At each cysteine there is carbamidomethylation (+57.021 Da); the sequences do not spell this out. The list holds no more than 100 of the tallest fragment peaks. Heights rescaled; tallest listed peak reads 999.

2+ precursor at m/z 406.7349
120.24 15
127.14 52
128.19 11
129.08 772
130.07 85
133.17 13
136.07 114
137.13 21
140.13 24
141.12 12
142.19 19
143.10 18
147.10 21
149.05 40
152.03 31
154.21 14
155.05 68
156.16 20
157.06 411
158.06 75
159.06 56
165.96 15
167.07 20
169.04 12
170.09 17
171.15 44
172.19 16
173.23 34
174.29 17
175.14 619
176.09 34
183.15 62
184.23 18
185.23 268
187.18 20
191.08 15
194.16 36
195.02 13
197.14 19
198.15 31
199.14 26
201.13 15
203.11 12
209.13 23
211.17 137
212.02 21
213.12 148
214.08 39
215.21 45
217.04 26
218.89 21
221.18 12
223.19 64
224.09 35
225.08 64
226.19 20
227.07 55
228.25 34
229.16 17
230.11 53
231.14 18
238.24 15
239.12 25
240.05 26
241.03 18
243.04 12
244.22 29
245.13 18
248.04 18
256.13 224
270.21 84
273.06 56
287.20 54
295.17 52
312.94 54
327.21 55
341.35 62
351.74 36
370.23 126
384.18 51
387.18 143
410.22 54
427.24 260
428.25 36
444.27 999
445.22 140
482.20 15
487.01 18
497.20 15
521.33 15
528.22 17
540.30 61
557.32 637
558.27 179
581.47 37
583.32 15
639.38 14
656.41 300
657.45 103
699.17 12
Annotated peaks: {"175.14": "y1 +R", "387.18": "y3 +PD", "444.27": "y4 +G", "557.32": "y5 +L", "656.41": "y6 +V", "157.06": "b2 +GV", "256.13": "b3 +V", "370.23": "y3-NH3", "427.24": "y4-NH3", "540.30": "y5-NH3", "270.21": "y5-H2O^2", "129.08": "a2", "428.25": "y4-NH3 M+1", "445.22": "y4 M+1", "558.27": "y5 M+1", "657.45": "y6 M+1"}
Call: GVVLGPDR
Probability correct: 0.99
Mods: none | Chemical formula: C35H61N11O11 | Monoisotopic mass: 811.4552 Da | Error: +0.1 ppm | Intensity explained: 62% | Observed mass: 811.455 Da | Stretches of unproven order: G1-V2, P6-D7

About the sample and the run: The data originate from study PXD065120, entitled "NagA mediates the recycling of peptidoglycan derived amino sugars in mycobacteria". Origin (species): Mycolicibacterium smegmatis. Peptides were produced with trypsin as the protease. What were the spectra measured on? Orbitrap Fusion. Fragment m/z values are accurate only to about 0.5.